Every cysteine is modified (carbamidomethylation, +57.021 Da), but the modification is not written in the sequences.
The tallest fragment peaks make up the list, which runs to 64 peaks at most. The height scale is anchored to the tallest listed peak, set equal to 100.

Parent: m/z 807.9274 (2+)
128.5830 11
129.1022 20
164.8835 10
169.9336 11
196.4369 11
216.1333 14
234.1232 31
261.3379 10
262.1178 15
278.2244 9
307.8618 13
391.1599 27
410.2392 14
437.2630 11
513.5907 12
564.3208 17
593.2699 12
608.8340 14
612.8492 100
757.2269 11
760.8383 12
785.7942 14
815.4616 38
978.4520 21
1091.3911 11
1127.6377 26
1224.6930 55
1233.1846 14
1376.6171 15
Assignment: NFEPPSKPETLTVR
Certainty: probable
Molecular formula: C72H115N19O23
Theoretical neutral mass: 1613.8413 Da
Error: -0.7 ppm
Explained intensity: 58%
Backbone bonds with an ion: 4 of 13
Annotation:
815.4616	y_7+
1127.6377	y_10+
564.3208	y_10++
1224.6930	y_11+
612.8492	y_11++
262.1178	b_2+
391.1599	b_3+
234.1232	a_2+
216.1333	internal SK
410.2392	internal PPSK

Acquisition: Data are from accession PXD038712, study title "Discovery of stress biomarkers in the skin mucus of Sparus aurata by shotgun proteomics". The sample was obtained from Sparus aurata. Sample conditions: material: skin mucus; treatment: hypoxia. Peptides were generated by digestion with trypsin. MS instrument: Q Exactive.